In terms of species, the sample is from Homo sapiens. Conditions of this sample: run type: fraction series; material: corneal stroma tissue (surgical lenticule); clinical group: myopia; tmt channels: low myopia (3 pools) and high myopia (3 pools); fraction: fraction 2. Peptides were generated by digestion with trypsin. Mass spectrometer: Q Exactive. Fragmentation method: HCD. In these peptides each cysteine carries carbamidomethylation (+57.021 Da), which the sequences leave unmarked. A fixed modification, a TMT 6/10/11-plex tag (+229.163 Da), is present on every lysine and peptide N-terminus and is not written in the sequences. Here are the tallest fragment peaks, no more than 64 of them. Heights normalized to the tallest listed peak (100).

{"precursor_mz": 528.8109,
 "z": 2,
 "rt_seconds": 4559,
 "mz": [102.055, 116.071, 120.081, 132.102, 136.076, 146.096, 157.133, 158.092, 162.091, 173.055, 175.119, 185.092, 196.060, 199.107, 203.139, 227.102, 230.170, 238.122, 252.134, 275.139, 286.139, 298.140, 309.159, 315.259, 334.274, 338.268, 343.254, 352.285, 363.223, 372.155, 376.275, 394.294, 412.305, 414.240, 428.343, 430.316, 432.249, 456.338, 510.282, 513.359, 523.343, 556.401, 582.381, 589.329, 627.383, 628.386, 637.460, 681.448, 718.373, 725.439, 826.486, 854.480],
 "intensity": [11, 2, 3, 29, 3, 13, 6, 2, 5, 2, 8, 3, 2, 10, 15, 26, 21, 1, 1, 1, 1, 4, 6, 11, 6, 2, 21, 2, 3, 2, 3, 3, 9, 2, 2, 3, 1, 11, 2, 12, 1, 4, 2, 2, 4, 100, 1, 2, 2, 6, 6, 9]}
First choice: ILGDPEAL, probability 99%
Mods: only the fixed ones
Formula: C45[13C]4H82N9[15N]O15
Calculated monoisotopic mass: 1055.6066 Da
Matched intensity: 73%
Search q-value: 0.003
Source protein: Transforming growth factor-beta-induced protein ig-h3 (TGFBI, Q15582)
Residues: 296-303
Protein's organism: Homo sapiens
Cleavage: one end was not made by the enzyme
Peak assignments:
mz,ion
132.102,y1
203.139,y2
343.254,b1
456.338,b2
513.359,b3
628.386,b4
725.439,b5
854.480,b6
315.259,a1
428.343,a2
826.486,a6
173.055,internal-GD
199.107,internal-PE-CO
227.102,internal-PE
286.139,internal-LGD
298.140,internal-PEA
102.055,immonium E
230.170,cleaved tag